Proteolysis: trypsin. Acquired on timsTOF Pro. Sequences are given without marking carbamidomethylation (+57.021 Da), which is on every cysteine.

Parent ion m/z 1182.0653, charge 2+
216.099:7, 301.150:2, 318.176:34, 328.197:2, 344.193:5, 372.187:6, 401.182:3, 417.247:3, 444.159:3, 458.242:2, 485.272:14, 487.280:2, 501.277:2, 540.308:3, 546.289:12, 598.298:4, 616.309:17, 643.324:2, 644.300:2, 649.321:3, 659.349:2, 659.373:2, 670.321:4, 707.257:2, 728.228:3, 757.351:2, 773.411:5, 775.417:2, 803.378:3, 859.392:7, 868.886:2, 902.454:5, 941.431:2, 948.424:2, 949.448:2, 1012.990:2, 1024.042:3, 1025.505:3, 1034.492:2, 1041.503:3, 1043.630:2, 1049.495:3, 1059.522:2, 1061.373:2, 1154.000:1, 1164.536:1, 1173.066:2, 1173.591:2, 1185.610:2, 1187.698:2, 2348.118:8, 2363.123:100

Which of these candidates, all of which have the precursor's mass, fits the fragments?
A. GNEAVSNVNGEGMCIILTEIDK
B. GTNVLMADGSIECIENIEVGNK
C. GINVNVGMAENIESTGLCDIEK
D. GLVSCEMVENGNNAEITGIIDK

GTNVLMADGSIECIENIEVGNK, labeled B. Totals of matched b and y ions: 0 for A, 11 for B, 0 for C and 0 for D.

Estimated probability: 99%
Peak annotations: 2363.123 p, 318.176 y3, 616.309 b6, 485.272 b5, 546.289 y5, 859.392 b9, 372.187 b4, 344.193 a4, 773.411 y7, 902.454 y8, 598.298 b6-H2O, 670.321 b7-NH3, 1041.503 b11-H2O, 417.247 y4, 1173.066 p-H2O^2, 1059.522 b11, 659.373 y6, 301.150 y3-NH3, 644.300 y11-NH3^2, 458.242 internal NVLM